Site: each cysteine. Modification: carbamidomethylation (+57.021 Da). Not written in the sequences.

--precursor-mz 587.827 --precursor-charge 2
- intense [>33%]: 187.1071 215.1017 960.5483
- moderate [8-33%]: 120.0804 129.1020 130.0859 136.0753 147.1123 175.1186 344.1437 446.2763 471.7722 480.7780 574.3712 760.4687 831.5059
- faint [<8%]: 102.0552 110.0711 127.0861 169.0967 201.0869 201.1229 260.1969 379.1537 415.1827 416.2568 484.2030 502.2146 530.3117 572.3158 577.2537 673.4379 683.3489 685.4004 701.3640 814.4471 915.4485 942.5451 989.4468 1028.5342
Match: DVEASVKWLK (99%)
Mods: none | Intensity explained: 84% | Neutral mass: 1173.639 Da
Fragment assignments:
- 187.1071: a2
- 215.1017: b2
- 960.5483: y8
- 831.5059: y7
- 129.1020: y1-H2O
- 147.1123: y1
- 760.4687: y6
- 480.7780: y8++
- 344.1437: b3
- 471.7722: y8-H2O++
- 446.2763: y3
- 130.0859: y1-NH3
- 574.3712: y4
- 102.0552: Imm-E
- 942.5451: y8-H2O
- 416.2568: y7++
- 260.1969: y2
- 915.4485: b8
- 530.3117: y9++
- 673.4379: y5
- 415.1827: b4
- 1028.5342: b9
- 484.2030: b5-H2O
- 201.0869: internal EA
- 502.2146: b5

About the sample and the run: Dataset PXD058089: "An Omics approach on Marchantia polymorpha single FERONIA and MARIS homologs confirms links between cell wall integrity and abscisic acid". The origin of the sample is Marchantia polymorpha. Experimental condition: run type: fraction series; material: thallus with rhizoids; pooled conditions: Tak-1, Tak-2, Mpfer-1, Mpmri-1; extract: strong cation exchange fractionation; fraction: SCX fraction 8. Proteolysis was carried out with trypsin. Data were collected with HCD fragmentation on Q Exactive Plus.